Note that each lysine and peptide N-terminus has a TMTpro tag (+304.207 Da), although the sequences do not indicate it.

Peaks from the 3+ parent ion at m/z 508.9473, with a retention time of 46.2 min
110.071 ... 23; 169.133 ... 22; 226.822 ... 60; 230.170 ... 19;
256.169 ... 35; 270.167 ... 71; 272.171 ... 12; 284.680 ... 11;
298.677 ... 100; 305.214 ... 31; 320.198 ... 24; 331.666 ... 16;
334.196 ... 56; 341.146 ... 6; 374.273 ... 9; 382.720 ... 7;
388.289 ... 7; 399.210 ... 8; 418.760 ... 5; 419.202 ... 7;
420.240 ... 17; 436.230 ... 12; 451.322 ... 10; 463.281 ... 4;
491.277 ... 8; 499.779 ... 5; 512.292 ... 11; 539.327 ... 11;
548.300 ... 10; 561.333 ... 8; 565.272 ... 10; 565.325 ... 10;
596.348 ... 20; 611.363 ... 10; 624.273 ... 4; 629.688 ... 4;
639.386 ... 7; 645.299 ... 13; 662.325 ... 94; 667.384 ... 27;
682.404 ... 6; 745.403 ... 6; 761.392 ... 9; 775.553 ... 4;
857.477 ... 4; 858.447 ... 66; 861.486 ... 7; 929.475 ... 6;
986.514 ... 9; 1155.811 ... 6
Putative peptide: PHGAPVPENFR - confident
PTMs: only the fixed ones | Monoisotopic mass: 1523.8170 Da | Matched intensity: 63% | Bonds covered: 7 of 10 | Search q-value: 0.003 | Measured neutral mass: 1523.820 Da | Order taken from the database: P1-H2, N9-R11
Fragment matches: 436.230 = y3; 565.272 = y4; 662.325 = y5; 331.666 = y5++; 761.392 = y6; 858.447 = y7; 929.475 = y8; 539.327 = b2; 270.167 = b2++; 596.348 = b3; 298.677 = b3++; 667.384 = b4; 334.196 = b4++; 382.720 = b5++; 419.202 = y3-NH3; 645.299 = y5-NH3; 374.273 = a1; 639.386 = a4; 341.146 = int. PEN; 110.071 = imm. H; 305.214 = intact tag

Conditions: Enzymatic digestion was performed using trypsin. Measured on Orbitrap Fusion Lumos.